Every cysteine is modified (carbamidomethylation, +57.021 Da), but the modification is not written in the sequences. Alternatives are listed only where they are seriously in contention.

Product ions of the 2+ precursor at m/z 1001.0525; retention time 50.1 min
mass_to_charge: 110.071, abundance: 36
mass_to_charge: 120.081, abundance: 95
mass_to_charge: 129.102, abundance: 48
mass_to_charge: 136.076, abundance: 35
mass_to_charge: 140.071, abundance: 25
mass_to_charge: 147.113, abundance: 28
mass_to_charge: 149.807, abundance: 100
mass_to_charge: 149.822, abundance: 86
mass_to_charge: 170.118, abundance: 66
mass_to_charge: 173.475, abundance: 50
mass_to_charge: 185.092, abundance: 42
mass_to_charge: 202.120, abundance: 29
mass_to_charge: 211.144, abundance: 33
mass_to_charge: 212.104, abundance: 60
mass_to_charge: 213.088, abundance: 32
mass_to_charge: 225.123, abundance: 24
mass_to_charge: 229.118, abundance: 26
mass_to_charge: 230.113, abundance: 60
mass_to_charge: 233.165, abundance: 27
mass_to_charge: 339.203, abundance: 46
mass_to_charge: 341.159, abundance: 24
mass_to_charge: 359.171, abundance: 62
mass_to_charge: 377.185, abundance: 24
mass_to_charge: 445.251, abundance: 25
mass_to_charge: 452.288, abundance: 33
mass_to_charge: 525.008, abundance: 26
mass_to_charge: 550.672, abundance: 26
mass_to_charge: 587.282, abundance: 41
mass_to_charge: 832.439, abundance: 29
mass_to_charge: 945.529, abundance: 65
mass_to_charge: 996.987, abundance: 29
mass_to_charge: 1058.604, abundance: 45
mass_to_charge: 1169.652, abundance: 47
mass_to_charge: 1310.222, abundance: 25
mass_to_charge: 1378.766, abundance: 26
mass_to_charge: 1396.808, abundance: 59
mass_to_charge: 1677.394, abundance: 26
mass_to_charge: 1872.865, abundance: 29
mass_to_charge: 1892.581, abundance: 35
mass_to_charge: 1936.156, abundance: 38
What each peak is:
m/z 147.113: y1
m/z 832.439: y6
m/z 945.529: y7
m/z 1058.604: y8
m/z 1396.808: y11
m/z 230.113: b2
m/z 377.185: b3
m/z 1169.652: b10
m/z 129.102: y1-H2O
m/z 212.104: b2-H2O
m/z 213.088: b2-NH3
m/z 359.171: b3-H2O
m/z 587.282: b5-H2O
m/z 202.120: a2
m/z 211.144: internal PL
m/z 229.118: internal ID
m/z 339.203: internal PLQ
m/z 452.288: internal PLQL
m/z 120.081: imm. F
Best hit: QTFIDPLQLLQDK[+86.0368]DLK (prob. 35%); or anything else (prob. 65%)
Precursor neutral mass: 2000.090 Da

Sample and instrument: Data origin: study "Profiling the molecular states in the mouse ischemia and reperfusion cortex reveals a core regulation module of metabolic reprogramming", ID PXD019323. The sample analysed here came from Mus musculus. Protease for the digest: trypsin. The measurements used Q Exactive Plus as the mass spectrometer and HCD for fragmentation.